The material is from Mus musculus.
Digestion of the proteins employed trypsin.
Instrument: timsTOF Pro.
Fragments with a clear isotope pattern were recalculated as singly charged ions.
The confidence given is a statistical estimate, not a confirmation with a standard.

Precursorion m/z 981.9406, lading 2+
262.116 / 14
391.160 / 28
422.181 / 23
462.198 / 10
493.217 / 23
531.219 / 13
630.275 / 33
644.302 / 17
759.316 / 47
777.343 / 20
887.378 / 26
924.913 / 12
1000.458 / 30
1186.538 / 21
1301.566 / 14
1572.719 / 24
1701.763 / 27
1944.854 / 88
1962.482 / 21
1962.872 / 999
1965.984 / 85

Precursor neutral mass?
First m/z − 1.00728, then × 2: 1961.867 Da.

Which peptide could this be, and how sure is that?
NFEASLDWLQEHAC(+57.02)SR, probability 0.99

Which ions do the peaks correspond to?
422.181 y3 | 493.217 y4 | 630.275 y5 | 759.316 y6 | 887.378 y7 | 1000.458 y8 | 1186.538 y9 | 1301.566 y10 | 1572.719 y13 | 924.913 y15++ | 262.116 b2 | 391.160 b3 | 462.198 b4 | 777.343 b7 | 531.219 b5-H2O | 644.302 b6-H2O | 1962.872 prec

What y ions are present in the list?
y3, y4, y5, y6, y7, y8, y9, y10, y13 and y15.